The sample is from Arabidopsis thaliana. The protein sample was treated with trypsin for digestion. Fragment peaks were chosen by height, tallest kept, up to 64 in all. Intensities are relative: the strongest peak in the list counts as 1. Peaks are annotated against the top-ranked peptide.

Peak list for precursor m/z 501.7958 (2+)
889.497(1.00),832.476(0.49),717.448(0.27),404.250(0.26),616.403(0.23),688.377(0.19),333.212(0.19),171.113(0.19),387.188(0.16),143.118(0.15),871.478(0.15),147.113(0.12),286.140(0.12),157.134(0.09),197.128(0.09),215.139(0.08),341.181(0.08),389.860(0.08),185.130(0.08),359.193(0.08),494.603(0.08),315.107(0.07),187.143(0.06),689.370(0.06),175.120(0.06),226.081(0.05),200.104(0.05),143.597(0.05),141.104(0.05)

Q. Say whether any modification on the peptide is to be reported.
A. No, there is none to report.

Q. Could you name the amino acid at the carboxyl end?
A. Lysine [K].

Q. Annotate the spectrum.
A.
- y9, 889.497
- y8, 832.476
- y7, 717.448
- y4, 404.250
- y6, 616.403
- y3, 333.212
- b2, 171.113
- b4, 387.188
- a2, 143.118
- y1, 147.113
- b3, 286.140
- TI-H2O internal, 197.128
- TI internal, 215.139
- a4, 359.193
- TI-CO internal, 187.143

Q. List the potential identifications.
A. {"LGDTIVASVK": 0.99}